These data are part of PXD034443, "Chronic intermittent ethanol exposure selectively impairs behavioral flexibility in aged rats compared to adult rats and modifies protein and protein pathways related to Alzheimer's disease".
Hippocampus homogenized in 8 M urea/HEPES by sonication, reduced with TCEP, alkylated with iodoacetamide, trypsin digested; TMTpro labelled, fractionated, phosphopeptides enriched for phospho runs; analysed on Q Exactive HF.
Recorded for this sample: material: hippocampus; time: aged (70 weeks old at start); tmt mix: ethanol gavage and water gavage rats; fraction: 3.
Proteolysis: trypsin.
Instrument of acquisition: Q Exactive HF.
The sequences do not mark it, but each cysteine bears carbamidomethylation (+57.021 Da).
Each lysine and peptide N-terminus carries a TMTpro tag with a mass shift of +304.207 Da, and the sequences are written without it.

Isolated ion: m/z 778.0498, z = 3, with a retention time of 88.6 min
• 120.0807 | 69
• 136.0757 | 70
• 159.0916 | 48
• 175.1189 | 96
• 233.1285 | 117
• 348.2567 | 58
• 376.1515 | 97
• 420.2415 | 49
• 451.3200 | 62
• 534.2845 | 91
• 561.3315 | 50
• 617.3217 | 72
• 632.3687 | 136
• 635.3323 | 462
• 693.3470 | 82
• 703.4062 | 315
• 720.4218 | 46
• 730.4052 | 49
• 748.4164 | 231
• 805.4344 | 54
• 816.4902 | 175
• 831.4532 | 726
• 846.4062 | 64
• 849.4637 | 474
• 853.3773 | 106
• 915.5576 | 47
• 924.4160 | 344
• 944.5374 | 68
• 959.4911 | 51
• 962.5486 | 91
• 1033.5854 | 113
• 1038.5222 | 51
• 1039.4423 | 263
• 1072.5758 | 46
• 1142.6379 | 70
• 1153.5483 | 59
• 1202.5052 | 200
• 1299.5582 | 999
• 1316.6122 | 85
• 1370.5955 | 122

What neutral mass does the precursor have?
The value is 2331.128 Da, the product of (m/z − 1.00728) and 3.

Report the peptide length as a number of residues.
Its length is 17 residues.

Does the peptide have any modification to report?
None to report.

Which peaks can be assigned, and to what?
120.0807 (imm(F)); 136.0757 (imm(Y)); 159.0916 (imm(W)); 175.1189 (y1); 376.1515 (int(PYD)); 420.2415 (b1); 534.2845 (b2); 617.3217 (b3-H2O); 635.3323 (b3); 693.3470 (y5); 720.4218 (a4); 730.4052 (b4-H2O); 748.4164 (b4); 831.4532 (b5-H2O); 849.4637 (b5); 853.3773 (y6); 924.4160 (y7); 944.5374 (b6-H2O); 962.5486 (b6); 1033.5854 (b7); 1039.4423 (y8); 1202.5052 (y9); 1299.5582 (y10); 1370.5955 (y11)

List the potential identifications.
DNTLTLAPYDACWNAFR
Estimated probability: 0.99
Apparently also in the isolation window: GAQAAIVVYDITNTDTFAR/3 at m/z 777.42, with 561.3315 (b3); 632.3687 (b4); 703.4062 (b5); 816.4902 (b6); 915.5576 (b7); 1038.5222 (y9); 1153.5483 (y10); 1316.6122 (y11)